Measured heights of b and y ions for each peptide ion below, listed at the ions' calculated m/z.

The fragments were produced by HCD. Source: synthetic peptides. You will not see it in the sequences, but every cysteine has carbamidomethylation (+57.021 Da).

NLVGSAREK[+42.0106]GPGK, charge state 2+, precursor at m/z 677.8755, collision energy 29
[147.113 8] "y1+"
[228.134 55] "b2+"
[301.187 17] "y3+"
[327.203 27] "b3+"
[358.208 18] "y4+"
[514.778 27] "y10++"
[528.314 13] "y5+"
[564.312 75] "y11++"
[620.854 18] "y12++"
[657.357 2] "y6+"
[813.458 4] "y7+"
[827.437 9] "b8+"
[884.495 7] "y8+"
[971.527 14] "y9+"
[997.543 22] "b9+"
[1028.548 100] "y10+"
[1054.564 18] "b10+"
[1127.617 64] "y11+"
[1208.638 7] "b12+"

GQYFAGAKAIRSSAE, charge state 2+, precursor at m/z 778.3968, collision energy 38
[148.060 6] "y1+"
[186.087 100] "b2+"
[349.151 29] "b3+"
[431.243 4] "y8++"
[495.272 6] "y10++"
[496.219 2] "b4+"
[530.791 11] "y11++"
[549.263 10] "y5+"
[567.256 2] "b5+"
[604.325 11] "y12++"
[662.347 11] "y6+"
[685.857 5] "y13++"
[733.384 32] "y7+"
[861.479 24] "y8+"
[932.516 17] "y9+"
[989.537 64] "y10+"
[1060.575 66] "y11+"
[1207.643 33] "y12+"
[1370.706 17] "y13+"

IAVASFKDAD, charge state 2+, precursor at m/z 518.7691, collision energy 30
[134.045 15] "y1+"
[185.128 100] "b2+"
[205.082 2] "y2+"
[284.197 42] "b3+"
[341.656 3] "y6++"
[355.234 6] "b4+"
[426.709 3] "y8++"
[448.204 23] "y4+"
[462.227 3] "y9++"
[595.272 17] "y5+"
[682.304 56] "y6+"
[753.341 76] "y7+"
[832.456 2] "b8+"
[852.410 57] "y8+"
[903.493 2] "b9+"
[923.447 31] "y9+"

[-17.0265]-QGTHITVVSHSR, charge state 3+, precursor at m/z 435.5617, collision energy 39
[169.061 2] "b2+"
[175.119 29] "y1+"
[200.109 24] "y3++"
[243.625 14] "y4++"
[262.151 40] "y2+"
[293.159 3] "y5++"
[311.153 9] "b6++"
[399.210 34] "y3+"
[407.167 91] "b4+"
[486.242 100] "y4+"
[520.251 38] "b5+"
[522.267 1] "b10++"
[585.310 33] "y5+"
[621.299 29] "b6+"
[684.379 5] "y6+"
[720.367 7] "b7+"
[785.426 4] "y7+"

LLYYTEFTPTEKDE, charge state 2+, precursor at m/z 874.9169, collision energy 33
[148.060 3] "y1+"
[227.175 87] "b2+"
[263.087 4] "y2+"
[390.239 27] "b3+"
[391.182 31] "y3+"
[520.225 13] "y4+"
[621.273 6] "y5+"
[718.325 100] "y6+"
[819.373 28] "y7+"
[930.461 2] "b7+"
[966.441 14] "y8+"
[1095.484 11] "y9+"
[1196.532 25] "y10+"
[1359.595 16] "y11+"
[1522.658 12] "y12+"
[1635.742 1] "y13+"

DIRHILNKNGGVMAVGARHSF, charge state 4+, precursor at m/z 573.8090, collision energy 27
[166.086 42] "y1+"
[253.118 17] "y2+"
[337.672 17] "y6++"
[374.727 17] "b6++"
[387.206 25] "y7++"
[422.725 8] "y8++"
[431.748 8] "b7++"
[488.245 17] "y9++"
[495.796 33] "b8++"
[507.277 25] "b14+++"
[515.597 17] "y15+++"
[522.278 17] "b4+"
[546.278 8] "y4+"
[552.817 17] "b9++"
[594.801 17] "y12++"
[617.315 25] "y5+"
[635.362 25] "b5+"
[651.822 42] "y13++"
[659.373 25] "b12++"
[674.337 100] "y6+"
[680.706 33] "b19+++"
[709.717 17] "b20+++"
[715.870 17] "y14++"
[724.893 17] "b13++"
[748.446 17] "b6+"
[760.412 67] "b14++"
[772.891 17] "y15++"
[773.405 42] "y7+"
[844.442 17] "y8+"
[862.489 8] "b7+"

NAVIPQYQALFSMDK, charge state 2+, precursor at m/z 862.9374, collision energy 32
[147.113 1] "y1+"
[186.087 26] "b2+"
[262.140 2] "y2+"
[285.156 100] "b3+"
[393.180 1] "y3+"
[398.240 5] "b4+"
[406.205 1] "y7++"
[480.212 6] "y4+"
[627.281 7] "y5+"
[664.321 18] "y11++"
[720.863 3] "y12++"
[740.365 7] "y6+"
[811.402 8] "y7+"
[939.460 4] "y8+"
[1102.524 12] "y9+"
[1230.582 3] "y10+"
[1327.635 72] "y11+"
[1440.719 9] "y12+"
[1539.788 1] "y13+"

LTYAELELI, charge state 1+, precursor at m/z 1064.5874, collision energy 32
[132.102 5] "y1+"
[215.139 30] "b2+"
[245.186 17] "y2+"
[378.202 26] "b3+"
[449.239 56] "b4+"
[578.282 100] "b5+"
[691.366 43] "b6+"
[820.409 40] "b7+"

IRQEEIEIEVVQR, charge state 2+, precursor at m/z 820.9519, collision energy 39
[175.119 92] "y1+"
[270.192 34] "b2+"
[303.178 15] "y2+"
[385.214 17] "b6++"
[398.251 6] "b3+"
[402.246 14] "y3+"
[449.735 15] "b7++"
[501.314 46] "y4+"
[506.277 2] "b8++"
[527.294 17] "b4+"
[570.798 6] "b9++"
[630.357 18] "y5+"
[656.336 35] "b5+"
[743.441 39] "y6+"
[764.410 9] "y12++"
[769.420 20] "b6+"
[872.484 37] "y7+"
[898.463 100] "b7+"
[985.568 33] "y8+"
[1011.547 24] "b8+"
[1114.610 30] "y9+"
[1140.589 89] "b9+"
[1239.658 23] "b10+"
[1243.653 30] "y10+"
[1338.726 8] "b11+"
[1371.711 31] "y11+"
[1466.785 5] "b12+"

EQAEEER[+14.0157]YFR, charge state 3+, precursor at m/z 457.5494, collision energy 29
[175.119 4] "y1+"
[243.129 6] "y3++"
[258.108 2] "b2+"
[322.187 2] "y2+"
[328.187 7] "y4++"
[392.709 18] "y5++"
[457.230 29] "y6++"
[485.251 3] "y3+"
[521.751 34] "y7++"
[557.270 100] "y8++"
[621.299 4] "y9++"

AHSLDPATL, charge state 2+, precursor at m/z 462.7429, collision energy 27
[132.102 37] "y1+"
[209.103 29] "b2+"
[233.150 75] "y2+"
[296.135 7] "b3+"
[311.153 21] "b6++"
[346.672 10] "b7++"
[397.196 21] "b8++"
[401.239 5] "y4+"
[409.219 7] "b4+"
[524.246 86] "b5+"
[621.299 14] "b6+"
[692.336 100] "b7+"
[793.384 28] "b8+"

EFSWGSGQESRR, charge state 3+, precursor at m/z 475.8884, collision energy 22
[277.118 3] "b2+"
[366.691 4] "y6++"
[410.207 8] "y7++"
[438.718 100] "y8++"
[531.757 26] "y9++"
[575.273 45] "y10++"
[648.808 3] "y11++"